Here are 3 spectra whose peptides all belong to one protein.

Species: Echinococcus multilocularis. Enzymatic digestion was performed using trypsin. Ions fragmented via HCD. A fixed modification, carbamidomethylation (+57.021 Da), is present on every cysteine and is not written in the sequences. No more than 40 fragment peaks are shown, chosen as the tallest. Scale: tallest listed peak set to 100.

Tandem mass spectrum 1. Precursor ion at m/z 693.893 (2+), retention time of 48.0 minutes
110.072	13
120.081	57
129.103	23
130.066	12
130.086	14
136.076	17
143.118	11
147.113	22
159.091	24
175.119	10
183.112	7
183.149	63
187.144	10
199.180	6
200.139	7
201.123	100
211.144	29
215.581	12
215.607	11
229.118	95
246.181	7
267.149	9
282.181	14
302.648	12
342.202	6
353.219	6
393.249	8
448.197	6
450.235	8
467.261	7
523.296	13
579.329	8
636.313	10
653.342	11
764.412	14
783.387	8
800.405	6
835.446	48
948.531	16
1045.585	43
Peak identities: 147.113 -> y1, 246.181 -> y2, 393.249 -> y3, 579.329 -> y4, 764.412 -> y6, 835.446 -> y7, 948.531 -> y8, 1045.585 -> y9, 523.296 -> y9++, 229.118 -> b2, 342.202 -> b3, 129.103 -> y1-H2O, 130.086 -> y1-NH3, 201.123 -> a2, 183.149 -> internal IP-CO, 211.144 -> internal IP, 282.181 -> internal PLA, 353.219 -> internal PLAA, 448.197 -> internal NWF, 467.261 -> internal PLAAN, 653.342 -> internal PLAANW, 120.081 -> immonium F, 159.091 -> immonium W
Potential peptides:
1) DLIPLAANWFVK (99%)

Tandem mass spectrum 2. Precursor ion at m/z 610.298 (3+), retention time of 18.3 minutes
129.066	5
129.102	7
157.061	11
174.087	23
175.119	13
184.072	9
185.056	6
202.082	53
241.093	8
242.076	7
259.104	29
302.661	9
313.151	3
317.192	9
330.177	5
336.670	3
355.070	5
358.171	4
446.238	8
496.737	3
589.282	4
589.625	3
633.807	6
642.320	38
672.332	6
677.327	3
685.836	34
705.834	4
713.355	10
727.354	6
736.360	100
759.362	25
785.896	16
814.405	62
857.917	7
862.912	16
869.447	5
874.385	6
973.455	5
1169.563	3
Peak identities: 175.119 -> y1, 317.192 -> y3, 446.238 -> y4, 672.332 -> y6, 336.670 -> y6++, 759.362 -> y7, 874.385 -> y8, 973.455 -> y9, 642.320 -> y12++, 685.836 -> y13++, 736.360 -> y14++, 785.896 -> y15++, 814.405 -> y16++, 857.917 -> y17++, 202.082 -> b2, 259.104 -> b3, 358.171 -> b4, 1169.563 -> y11-NH3, 633.807 -> y12-NH3++, 677.327 -> y13-NH3++, 727.354 -> y14-H2O++, 184.072 -> b2-H2O, 185.056 -> b2-NH3, 241.093 -> b3-H2O, 242.076 -> b3-NH3, 174.087 -> a2, 330.177 -> a4
Potential peptides:
1) NSGVTSPGRVDSPEEAAR (99%)

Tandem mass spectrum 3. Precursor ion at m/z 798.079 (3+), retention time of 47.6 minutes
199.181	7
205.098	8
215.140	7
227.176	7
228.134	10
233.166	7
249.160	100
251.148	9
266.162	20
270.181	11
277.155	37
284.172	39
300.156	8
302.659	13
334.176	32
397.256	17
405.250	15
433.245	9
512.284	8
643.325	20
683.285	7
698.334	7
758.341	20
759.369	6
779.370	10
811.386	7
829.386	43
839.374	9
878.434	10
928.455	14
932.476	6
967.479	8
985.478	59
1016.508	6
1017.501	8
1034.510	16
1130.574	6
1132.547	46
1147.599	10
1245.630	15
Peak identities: 284.172 -> y2, 397.256 -> y3, 512.284 -> y4, 643.325 -> y5, 829.386 -> y7, 928.455 -> y8, 985.478 -> y9, 1132.547 -> y10, 1245.630 -> y11, 277.155 -> b2, 334.176 -> b3, 433.245 -> b4, 1034.510 -> b10, 1147.599 -> b11, 266.162 -> y2-H2O, 1016.508 -> b10-H2O, 1130.574 -> b11-NH3, 249.160 -> a2, 405.250 -> a4, 199.181 -> internal LL-CO, 205.098 -> internal FG, 227.176 -> internal LL, 228.134 -> internal LN, 270.181 -> internal IGV, 300.156 -> internal GEL
Potential peptides:
1) YIGVLNSTGELLFGVADMDIHK (99%)

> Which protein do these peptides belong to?
Pseudouridine metabolizing bifunctional protein (EmuJ_001035600, A0A068YDK4).

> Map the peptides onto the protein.
NSGVTSPGRVDSPEEAAR (231-248), YIGVLNSTGELLFGVADMDIHK (454-475), DLIPLAANWFVK (587-598).

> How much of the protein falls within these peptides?
Covered residues: 52/698 (7%).